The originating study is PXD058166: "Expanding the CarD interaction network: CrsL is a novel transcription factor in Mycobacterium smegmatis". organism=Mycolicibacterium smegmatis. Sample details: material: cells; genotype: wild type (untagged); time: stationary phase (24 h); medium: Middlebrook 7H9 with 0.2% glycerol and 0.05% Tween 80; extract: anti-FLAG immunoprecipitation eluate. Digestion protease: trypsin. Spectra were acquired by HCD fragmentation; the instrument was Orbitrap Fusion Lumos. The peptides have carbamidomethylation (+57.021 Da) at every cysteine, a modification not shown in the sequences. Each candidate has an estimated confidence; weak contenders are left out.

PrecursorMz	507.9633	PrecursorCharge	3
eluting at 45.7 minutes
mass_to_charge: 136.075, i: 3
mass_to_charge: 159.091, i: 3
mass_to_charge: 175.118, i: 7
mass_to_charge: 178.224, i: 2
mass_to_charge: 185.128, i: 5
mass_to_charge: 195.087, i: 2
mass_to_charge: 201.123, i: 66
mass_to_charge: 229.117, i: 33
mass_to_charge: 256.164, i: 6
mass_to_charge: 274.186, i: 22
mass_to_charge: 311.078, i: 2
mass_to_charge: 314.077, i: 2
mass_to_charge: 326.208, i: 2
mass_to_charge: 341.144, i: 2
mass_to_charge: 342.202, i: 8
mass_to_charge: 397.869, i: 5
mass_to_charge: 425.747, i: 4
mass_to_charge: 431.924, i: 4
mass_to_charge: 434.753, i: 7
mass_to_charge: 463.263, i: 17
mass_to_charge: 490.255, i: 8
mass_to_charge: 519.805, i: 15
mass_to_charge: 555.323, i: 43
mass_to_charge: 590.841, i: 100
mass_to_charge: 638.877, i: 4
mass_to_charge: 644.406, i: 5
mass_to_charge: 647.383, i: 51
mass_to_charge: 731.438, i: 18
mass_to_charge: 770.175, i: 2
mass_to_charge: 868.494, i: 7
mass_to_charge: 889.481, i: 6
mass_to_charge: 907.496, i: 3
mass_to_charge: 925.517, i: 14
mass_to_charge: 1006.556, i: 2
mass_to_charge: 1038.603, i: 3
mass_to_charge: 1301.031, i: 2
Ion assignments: 175.118 -> y1+ +R | 274.186 -> y2+ +V | 644.406 -> y5+ +LKE | 731.438 -> y6+ +S | 868.494 -> y7+ +H | 434.753 -> y7++ | 925.517 -> y8+ +G | 463.263 -> y8++ | 1038.603 -> y9+ +L | 519.805 -> y9++ | 555.323 -> y10++ +A | 590.841 -> y11++ +A | 647.383 -> y12++ +I | 431.924 -> y12+++ | 229.117 -> b2+ +DL | 342.202 -> b3+ +I | 425.747 -> y7-H2O++ | 201.123 -> a2+ | 185.128 -> internal IA | 195.087 -> internal GH | 256.164 -> internal IAA
Assignment: DLIAALGHSLKEVR, high, 99%
Modified residues: none | Calculated monoisotopic mass: 1520.8675 Da | Explained intensity: 90% | Bond coverage: 10 of 13 | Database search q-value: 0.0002 | Protein's organism: Mycolicibacterium smegmatis | Measured neutral mass: 1520.868 Da | Order not fixed by the main ion series: D1-L2, L10-E12